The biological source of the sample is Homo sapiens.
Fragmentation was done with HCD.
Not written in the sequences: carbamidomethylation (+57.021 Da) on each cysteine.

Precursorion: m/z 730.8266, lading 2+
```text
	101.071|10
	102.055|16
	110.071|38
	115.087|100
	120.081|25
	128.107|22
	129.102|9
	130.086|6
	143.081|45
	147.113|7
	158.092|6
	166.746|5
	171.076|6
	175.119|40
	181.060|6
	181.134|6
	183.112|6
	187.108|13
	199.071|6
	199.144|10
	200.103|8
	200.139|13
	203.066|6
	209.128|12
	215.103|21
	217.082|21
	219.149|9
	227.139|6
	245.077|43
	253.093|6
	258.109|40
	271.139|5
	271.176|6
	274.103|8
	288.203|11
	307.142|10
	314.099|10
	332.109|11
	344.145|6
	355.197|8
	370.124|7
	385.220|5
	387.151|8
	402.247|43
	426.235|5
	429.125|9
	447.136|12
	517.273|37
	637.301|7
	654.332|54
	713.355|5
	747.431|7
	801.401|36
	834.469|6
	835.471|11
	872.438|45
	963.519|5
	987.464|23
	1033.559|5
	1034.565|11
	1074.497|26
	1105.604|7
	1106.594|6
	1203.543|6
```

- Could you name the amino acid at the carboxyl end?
  Arginine (R).

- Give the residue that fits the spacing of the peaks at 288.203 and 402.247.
  A gap of 114.044 fits asparagine (N), residue mass 114.043.

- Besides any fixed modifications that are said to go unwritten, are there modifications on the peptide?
  Yes. Modification entry: carbamylation on the N-terminus.

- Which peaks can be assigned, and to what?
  {"y1": 175.119, "y2": 288.203, "y3": 402.247, "y4": 517.273, "y5": 654.332, "y6": 801.401, "y7": 872.438, "y8": 987.464, "y9": 1074.497, "y10": 1203.543, "b1": 143.081, "b2": 258.109, "b3": 387.151, "y1-NH3": 158.092, "y2-NH3": 271.176, "y3-NH3": 385.220, "y5-NH3": 637.301, "a1": 115.087, "internal ES-H2O": 199.071, "internal SD": 203.066, "internal ES": 217.082, "internal DE": 245.077, "internal HD": 253.093, "internal SDA": 274.103, "internal DES-H2O": 314.099, "internal DES": 332.109, "internal DESD": 447.136, "imm(E)": 102.055, "imm(H)": 110.071, "imm(F)": 120.081}

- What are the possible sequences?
  [Carbamyl]-VDESDAFHDNLR
How sure: 99%
Alternatives: none close

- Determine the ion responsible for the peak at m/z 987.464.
  The ion y8 gives the peak at m/z 987.464; it corresponds to the last 8 residues (DAFHDNLR), charge 1+.

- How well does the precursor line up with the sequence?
  We calculate m/z 730.8237, so the error is +4.0 ppm.

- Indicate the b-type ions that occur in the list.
  b1, b2 and b3.

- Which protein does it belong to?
  Serglycin (SRGN, P10124), residues 123 to 134.